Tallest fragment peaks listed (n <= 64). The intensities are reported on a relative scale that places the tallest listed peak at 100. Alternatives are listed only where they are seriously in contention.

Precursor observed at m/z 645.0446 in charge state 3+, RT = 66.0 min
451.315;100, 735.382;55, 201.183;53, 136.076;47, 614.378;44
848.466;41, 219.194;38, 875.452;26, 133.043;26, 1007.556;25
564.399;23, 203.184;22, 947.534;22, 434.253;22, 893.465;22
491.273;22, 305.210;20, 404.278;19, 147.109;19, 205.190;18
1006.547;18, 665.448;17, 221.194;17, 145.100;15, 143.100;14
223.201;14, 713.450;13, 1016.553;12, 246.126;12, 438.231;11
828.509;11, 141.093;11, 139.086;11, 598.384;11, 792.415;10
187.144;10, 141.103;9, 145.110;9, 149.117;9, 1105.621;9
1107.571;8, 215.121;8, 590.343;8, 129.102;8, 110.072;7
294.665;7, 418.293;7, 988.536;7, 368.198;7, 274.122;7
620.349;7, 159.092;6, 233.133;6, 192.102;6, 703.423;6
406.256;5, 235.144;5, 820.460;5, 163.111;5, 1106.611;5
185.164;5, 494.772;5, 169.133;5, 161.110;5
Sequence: [+304.2054]-EGPFGTLVYTIK[+304.2054] (confident)
PTMs: an iTRAQ 8-plex tag on the N-terminus and an iTRAQ 8-plex tag on K12; Chemical formula: C77[13C]14H145N19[15N]2O24; Precursor mass error: -3.2 ppm; Intensity explained: 34%; Bond coverage: 9 of 11; Protein: Metalloproteinase inhibitor 3 (TIMP3, P35625); Neutral mass: 1932.112 Da; Stretches of unproven order: P3-G5
Peak identities: 136.076 is immonium Y | 305.210 is whole tag | 406.256 is a1 | 434.253 is b1 | 451.315 is y1 | 491.273 is b2 | 564.399 is y2 | 665.448 is y3 | 792.415 is b5 | 828.509 is y4 | 875.452 is b6-H2O | 893.465 is b6 | 988.536 is b7-H2O | 1006.547 is b7 | 1105.621 is b8
Probably co-isolated: [+304.2054]-VTDDLVC[+57.0215]LVYK[+304.2054], 3+, precursor 645.03. Ions: 614.378 is y2 | 620.349 is b3 | 713.450 is y3 | 735.382 is b4 | 848.466 is b5 | 947.534 is b6

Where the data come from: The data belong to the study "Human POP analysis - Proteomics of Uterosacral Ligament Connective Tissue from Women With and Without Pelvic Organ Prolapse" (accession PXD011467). Biological source: Homo sapiens. Conditions of this sample: material: uterosacral ligament connective tissue. The digest was prepared with trypsin. The peptides were measured on Q Exactive.